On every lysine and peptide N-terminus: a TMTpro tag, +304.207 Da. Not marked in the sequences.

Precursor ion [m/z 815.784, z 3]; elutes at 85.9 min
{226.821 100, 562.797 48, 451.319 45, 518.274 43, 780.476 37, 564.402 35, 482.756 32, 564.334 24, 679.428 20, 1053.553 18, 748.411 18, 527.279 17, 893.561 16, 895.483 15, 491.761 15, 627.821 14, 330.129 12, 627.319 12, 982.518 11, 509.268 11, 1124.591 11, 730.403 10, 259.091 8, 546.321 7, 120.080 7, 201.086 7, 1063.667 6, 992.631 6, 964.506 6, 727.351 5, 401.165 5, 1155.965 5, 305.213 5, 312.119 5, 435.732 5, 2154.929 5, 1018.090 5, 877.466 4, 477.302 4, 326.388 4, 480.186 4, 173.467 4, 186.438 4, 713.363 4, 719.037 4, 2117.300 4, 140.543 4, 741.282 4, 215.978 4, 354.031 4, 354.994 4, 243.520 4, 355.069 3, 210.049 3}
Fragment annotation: y1 +K (451.32), y2 +I (564.40), y3 +D (679.43), y4 +T (780.48), y5 +L (893.56), y6 +V (992.63), y7 +A (1063.67), b2 +AT (477.30), b3 +S (564.33), b5 +PS (748.41), b6 +F (895.48), b7 +S (982.52), b8 +A (1053.55), b9 +A (1124.59), b3-H2O (546.32), b5-H2O (730.40), b6-H2O (877.47), b7-H2O (964.51), internal AE (201.09), internal EE (259.09), internal AEE-H2O (312.12), internal AEE (330.13), internal AAEE (401.17), imm F (120.08), tag ion (305.21)
Possible identities:
#1 ATSPSFSAAEEAVLTDIK	confident, 99%
Modified residues: only the fixed ones | Elemental formula: C96[13C]14H179N21[15N]4O36 | Calculated monoisotopic mass: 2444.3296 Da | Share of listed intensity explained: 48% | Protein match: Uncharacterized protein (Bd0956, Q6MPA3) | Organism: Bdellovibrio bacteriovorus | Termini: one end was not made by the enzyme | Order not fixed by the main ion series: A1-T2, P4-S5

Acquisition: Proteins were cut into peptides with trypsin. Mass spectrometer: Orbitrap Fusion Lumos.